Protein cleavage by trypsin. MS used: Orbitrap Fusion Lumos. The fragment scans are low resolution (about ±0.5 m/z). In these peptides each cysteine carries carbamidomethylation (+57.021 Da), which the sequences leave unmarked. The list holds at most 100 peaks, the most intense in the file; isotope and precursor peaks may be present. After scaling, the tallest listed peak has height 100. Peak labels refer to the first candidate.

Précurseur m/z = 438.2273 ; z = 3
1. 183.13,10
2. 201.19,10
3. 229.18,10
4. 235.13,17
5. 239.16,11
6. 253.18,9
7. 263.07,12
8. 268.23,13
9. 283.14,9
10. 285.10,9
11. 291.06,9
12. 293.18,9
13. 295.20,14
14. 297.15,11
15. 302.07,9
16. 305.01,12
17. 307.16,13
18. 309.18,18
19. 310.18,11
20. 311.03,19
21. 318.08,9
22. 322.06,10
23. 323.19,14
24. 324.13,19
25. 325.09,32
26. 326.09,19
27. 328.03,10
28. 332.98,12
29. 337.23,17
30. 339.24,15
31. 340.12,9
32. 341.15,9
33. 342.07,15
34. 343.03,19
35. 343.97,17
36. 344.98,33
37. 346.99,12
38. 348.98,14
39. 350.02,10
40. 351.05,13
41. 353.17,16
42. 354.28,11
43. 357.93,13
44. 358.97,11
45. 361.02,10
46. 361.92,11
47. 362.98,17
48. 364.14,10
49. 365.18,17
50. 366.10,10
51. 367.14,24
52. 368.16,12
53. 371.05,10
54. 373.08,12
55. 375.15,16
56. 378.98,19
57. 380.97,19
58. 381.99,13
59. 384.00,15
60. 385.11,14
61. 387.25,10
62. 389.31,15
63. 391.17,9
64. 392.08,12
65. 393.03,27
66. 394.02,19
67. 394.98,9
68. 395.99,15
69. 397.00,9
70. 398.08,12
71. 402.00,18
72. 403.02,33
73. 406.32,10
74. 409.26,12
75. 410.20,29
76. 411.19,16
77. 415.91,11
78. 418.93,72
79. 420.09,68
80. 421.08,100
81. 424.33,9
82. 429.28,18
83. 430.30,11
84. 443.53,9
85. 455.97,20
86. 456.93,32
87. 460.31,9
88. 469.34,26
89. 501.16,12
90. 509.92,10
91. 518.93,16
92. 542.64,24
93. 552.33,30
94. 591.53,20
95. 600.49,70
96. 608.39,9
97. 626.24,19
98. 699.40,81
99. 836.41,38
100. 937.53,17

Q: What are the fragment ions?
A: y4 (552.33), y5 +F (699.40), y6 +H (836.41), y6(2+) (418.93), y7 +T (937.53), y7(2+) (469.34), y9(2+) +DF (600.49), b2 +LD (229.18)

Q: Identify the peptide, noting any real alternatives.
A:
1. LDFTHFITRY (confidence 98%)

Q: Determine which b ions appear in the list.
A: b2.

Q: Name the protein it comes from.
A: acylphosphatase (ACYP2, A0A6J0UY50), residues 88 to 97.